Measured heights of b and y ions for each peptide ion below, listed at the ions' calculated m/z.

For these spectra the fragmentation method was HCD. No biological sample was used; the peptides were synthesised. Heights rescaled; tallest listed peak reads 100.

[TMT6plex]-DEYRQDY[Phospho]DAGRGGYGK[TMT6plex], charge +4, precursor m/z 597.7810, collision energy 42
298.684	3	y3++
345.197	36	b1
376.276	15	y1
397.206	21	b4++
433.297	66	y2
433.756	7	y6++
461.235	7	b5++
462.267	14	y7++
474.240	50	b2
497.785	100	y8++
518.748	51	b6++
555.299	16	y9++
560.240	3	b11+++
579.247	3	b12+++
596.361	13	y3
637.303	27	b3
638.961	11	y14+++
640.263	7	b7++
653.382	11	y4
676.814	18	y10++
681.976	5	y15+++
697.777	38	b8++
710.403	29	y5
733.295	10	b9++
734.327	13	y11++
761.806	9	b10++
793.404	2	b4

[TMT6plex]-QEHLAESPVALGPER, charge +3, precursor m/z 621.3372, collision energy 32
175.119	10	y1
312.669	100	b3++
358.229	4	b1
369.211	63	b4++
401.214	8	y3
404.729	54	b5++
419.743	16	y8++
458.236	34	y4
463.259	2	y9++
469.251	47	b6++
487.271	27	b2
512.767	43	b7++
561.293	9	b8++
571.320	27	y5
610.827	12	b9++
624.330	77	b3
642.357	51	y6
646.346	8	b10++
688.370	1	y13++
702.888	1	b11++
737.414	19	b4
741.425	20	y7
808.451	10	b5
838.478	81	y8
925.510	37	y9
937.494	13	b6
1024.526	11	b7
1054.553	29	y10
1125.590	30	y11
1238.674	3	y12

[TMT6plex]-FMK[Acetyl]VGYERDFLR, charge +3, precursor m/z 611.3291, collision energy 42
175.119	100	y1
288.203	6	y2
339.696	6	b3++
353.703	12	y5++
377.239	26	b1
435.271	55	y3
508.279	27	b2
528.267	5	y8++
550.298	18	y4
678.385	56	b3
699.358	51	b9++
728.374	9	y11++
772.892	12	b10++
777.453	11	b4
829.434	10	b11++
834.474	18	b5
1055.527	6	y8

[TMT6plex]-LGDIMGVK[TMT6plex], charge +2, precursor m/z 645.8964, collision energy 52
343.254	20	b1
376.276	20	y1
400.276	14	b2
475.344	3	y2
515.303	100	b3
532.366	8	y3
628.387	8	b4
663.406	3	y4
759.427	3	b5
816.449	2	b6

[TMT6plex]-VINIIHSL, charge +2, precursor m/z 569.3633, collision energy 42
110.071	87	H immonium
132.102	2	y1
219.134	3	y2
329.239	21	b1
356.193	9	y3
442.323	18	b2
460.300	1	b6++
556.366	100	b3
669.450	55	b4
782.534	15	b5

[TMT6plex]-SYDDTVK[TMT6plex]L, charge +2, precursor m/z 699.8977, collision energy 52
317.202	100	b1
480.266	17	b2
489.360	21	y2
588.428	5	y3
595.292	49	b3
689.476	4	y4
710.319	100	b4
811.367	13	b5
910.436	1	b6

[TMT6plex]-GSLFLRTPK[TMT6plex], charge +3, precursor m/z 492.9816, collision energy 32
237.168	23	y2++
287.192	4	b1
287.692	6	y3++
365.742	4	y4++
374.224	8	b2
376.276	26	y1
422.284	4	y5++
452.284	58	b6++
473.328	100	y2
495.819	4	y6++
502.808	18	b7++
551.335	3	b8++
552.361	3	y7++
574.376	37	y3
595.877	5	y8++
634.376	53	b4
747.460	12	b5

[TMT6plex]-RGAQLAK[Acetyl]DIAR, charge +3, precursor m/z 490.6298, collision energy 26
175.119	23	y1
222.150	2	b2++
246.156	4	y2
321.698	10	b4++
322.690	4	y5++
358.208	4	y6++
359.240	47	y3
378.240	7	b5++
413.758	8	b6++
414.751	4	y7++
474.267	13	y4
498.811	11	b7++
514.330	4	b3
556.325	100	b8++
612.867	14	b9++
644.373	15	y5
648.385	15	b10++
715.410	14	y6
755.473	3	b5
826.510	5	b6
828.494	4	y7

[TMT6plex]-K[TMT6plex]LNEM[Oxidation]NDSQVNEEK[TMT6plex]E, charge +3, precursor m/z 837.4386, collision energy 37
148.060	12	y1
294.218	12	b1++
350.760	11	b2++
407.781	32	b3++
472.302	70	b4++
505.318	64	y2
545.820	9	b5++
587.428	27	b1
602.842	9	b6++
634.361	54	y3
660.355	45	b7++
700.512	9	b2
703.871	20	b8++
763.404	43	y4
767.900	27	b9++
814.555	11	b3
817.435	5	b10++
874.456	4	b11++
877.446	100	y5
943.598	12	b4
976.515	52	y6
1104.573	11	y7
1191.605	27	y8
1306.632	5	y9
1420.675	4	y10